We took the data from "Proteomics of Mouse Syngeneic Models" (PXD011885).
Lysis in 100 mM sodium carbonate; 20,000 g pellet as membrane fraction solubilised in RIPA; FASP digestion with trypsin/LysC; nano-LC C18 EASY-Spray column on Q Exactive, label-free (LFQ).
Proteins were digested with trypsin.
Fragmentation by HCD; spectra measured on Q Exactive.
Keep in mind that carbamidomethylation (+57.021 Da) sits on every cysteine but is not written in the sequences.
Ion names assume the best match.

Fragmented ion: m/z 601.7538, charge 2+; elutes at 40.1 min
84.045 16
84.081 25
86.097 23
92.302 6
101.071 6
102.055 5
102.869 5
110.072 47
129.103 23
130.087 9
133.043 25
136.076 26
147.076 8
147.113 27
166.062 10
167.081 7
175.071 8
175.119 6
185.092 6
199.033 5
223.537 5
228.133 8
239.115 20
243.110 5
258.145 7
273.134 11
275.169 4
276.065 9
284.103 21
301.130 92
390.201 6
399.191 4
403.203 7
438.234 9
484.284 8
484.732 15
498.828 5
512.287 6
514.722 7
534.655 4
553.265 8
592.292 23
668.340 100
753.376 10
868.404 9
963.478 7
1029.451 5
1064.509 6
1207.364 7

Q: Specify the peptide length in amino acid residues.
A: 10 residues in total.

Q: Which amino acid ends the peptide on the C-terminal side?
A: K, that is, lysine.

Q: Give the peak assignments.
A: 147.11 [y1]; 275.17 [y2]; 438.23 [y3]; 553.27 [y4]; 753.38 [y6]; 868.40 [y7]; 514.72 [y8++]; 175.07 [b2]; 129.10 [y1-H2O]; 130.09 [y1-NH3]; 258.15 [y2-NH3]; 147.08 [a2]; 84.05 [immonium Q-NH3]; 84.08 [immonium K-NH3]; 86.10 [immonium L/I]; 101.07 [immonium Q]; 133.04 [immonium C(cam)]; 136.08 [immonium Y]

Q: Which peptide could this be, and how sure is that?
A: SSCDSLDYQK
Probability: 99%
Other candidates: n/a

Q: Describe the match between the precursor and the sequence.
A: The calculated m/z is 601.7533, so the error is +0.8 ppm.

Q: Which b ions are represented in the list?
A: b2.

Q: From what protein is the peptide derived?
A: Origin recognition complex subunit 1 (Orc1, Q9Z1N2), residues 254 to 263.

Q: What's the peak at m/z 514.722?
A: It is y8++ at m/z 514.722: the last 8 residues (CDSLDYQK), charge 2+.